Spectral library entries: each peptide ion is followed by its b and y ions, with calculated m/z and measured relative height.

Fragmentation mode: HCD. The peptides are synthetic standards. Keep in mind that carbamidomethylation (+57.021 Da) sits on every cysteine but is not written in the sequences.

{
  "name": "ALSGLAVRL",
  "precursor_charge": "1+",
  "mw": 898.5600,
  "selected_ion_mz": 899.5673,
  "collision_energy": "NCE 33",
  "moz": [185.1284, 272.1605, 288.2030, 329.1819, 387.2714, 442.2660, 458.3085, 513.3031, 571.3926, 612.3715, 628.4141, 715.4461, 768.4727],
  "RelativeIntensity": [15.2, 6.0, 22.6, 100.0, 14.2, 55.4, 12.4, 75.3, 5.3, 23.2, 15.7, 11.3, 75.7],
  "ion": ["b2", "b3", "y2", "b4", "y3", "b5", "y4", "b6", "y5", "b7", "y6", "y7", "b8"]
}

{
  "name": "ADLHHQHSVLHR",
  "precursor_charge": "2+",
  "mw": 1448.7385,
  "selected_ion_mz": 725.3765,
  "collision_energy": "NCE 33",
  "moz": [175.1190, 312.1779, 425.2619, 437.2143, 507.2730, 574.2732, 575.8025, 611.3624, 632.3445, 702.3318, 748.4213, 839.3907, 876.4799, 1013.5388],
  "RelativeIntensity": [39.2, 14.7, 21.7, 47.1, 40.8, 29.2, 47.3, 25.5, 100.0, 14.8, 46.9, 13.8, 58.2, 80.8],
  "ion": ["y1", "y2", "y3", "b4", "y8^2", "b5", "y9^2", "y5", "y10^2", "b6", "y6", "b7", "y7", "y8"]
}

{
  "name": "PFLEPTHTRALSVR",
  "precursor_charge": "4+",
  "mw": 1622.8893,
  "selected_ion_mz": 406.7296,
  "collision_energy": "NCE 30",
  "moz": [175.1190, 245.1284, 274.1874, 313.8543, 347.5368, 351.2245, 358.2125, 361.2194, 379.8878, 401.7483, 470.2778, 474.3035, 487.2551, 509.6194, 520.8016, 545.3406, 569.3280, 633.8493, 690.3913],
  "RelativeIntensity": [8.2, 11.0, 0.7, 8.1, 0.8, 0.9, 5.9, 3.6, 11.6, 16.3, 34.8, 0.7, 9.7, 0.6, 19.7, 3.1, 100.0, 41.2, 17.5],
  "ion": ["y1", "b2", "y2", "y8^3", "y9^3", "y6^2", "b3", "y3", "y10^3", "y7^2", "y8^2", "y4", "b4", "y13^3", "y9^2", "y5", "y10^2", "y11^2", "y12^2"]
}

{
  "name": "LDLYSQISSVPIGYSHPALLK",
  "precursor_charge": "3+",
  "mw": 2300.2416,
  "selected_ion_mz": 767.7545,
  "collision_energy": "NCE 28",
  "moz": [147.1128, 229.1183, 342.2024, 505.2657, 541.3708, 598.3453, 720.3563, 734.9116, 791.4536, 833.4404, 855.4828, 898.9989, 980.5306, 985.5466, 1094.5861, 1195.6833],
  "RelativeIntensity": [17.4, 37.3, 45.5, 11.5, 11.0, 96.3, 12.7, 53.2, 27.0, 10.3, 11.0, 37.2, 21.0, 25.5, 18.2, 100.0],
  "ion": ["y1", "b2", "b3", "b4", "y5", "y11^2", "b6", "y14^2", "y15^2", "b7", "y16^2", "y17^2", "y18^2", "y9", "y20^2", "y11"]
}

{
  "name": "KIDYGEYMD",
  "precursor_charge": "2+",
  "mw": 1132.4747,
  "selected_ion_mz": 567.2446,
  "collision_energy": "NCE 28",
  "moz": [134.0448, 242.1863, 265.0853, 353.6740, 357.2133, 428.1486, 435.2056, 500.7259, 520.2766, 577.2980, 706.3406, 777.2760, 869.4039, 1000.4445],
  "RelativeIntensity": [29.6, 1.9, 30.7, 1.4, 4.3, 5.2, 1.6, 0.5, 4.1, 2.3, 38.6, 1.4, 100.0, 18.8],
  "ion": ["y1", "b2", "y2", "b6^2", "b3", "y3", "b7^2", "b8^2", "b4", "b5", "b6", "y6", "b7", "b8"]
}

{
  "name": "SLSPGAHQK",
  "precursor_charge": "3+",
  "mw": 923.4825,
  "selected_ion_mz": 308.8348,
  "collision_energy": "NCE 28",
  "moz": [147.1128, 201.1234, 270.6481, 275.1714, 319.1745, 362.6905, 412.2303, 483.2674, 540.2889, 637.3416],
  "RelativeIntensity": [12.1, 19.6, 5.3, 8.4, 100.0, 13.1, 11.4, 6.4, 61.9, 18.0],
  "ion": ["y1", "b2", "y5^2", "y2", "y6^2", "y7^2", "y3", "y4", "y5", "y6"]
}

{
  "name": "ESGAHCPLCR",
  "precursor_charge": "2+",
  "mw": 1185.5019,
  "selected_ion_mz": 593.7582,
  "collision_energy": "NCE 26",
  "moz": [175.1190, 274.1034, 335.1496, 345.1405, 353.1622, 421.6916, 448.2337, 457.2102, 482.1994, 485.7209, 529.2369, 545.2864, 642.2300, 705.3171, 842.3760, 852.3669, 913.4131, 970.4346, 1012.3975],
  "RelativeIntensity": [13.7, 6.2, 6.0, 3.9, 1.7, 65.9, 1.8, 15.5, 31.4, 43.6, 48.7, 100.0, 32.7, 94.8, 41.4, 4.6, 3.7, 7.2, 4.7],
  "ion": ["y1", "b3", "y2", "b4", "y5^2", "y6^2", "y3", "y7^2", "b5", "y8^2", "y9^2", "y4", "b6", "y5", "y6", "b8", "y7", "y8", "b9"]
}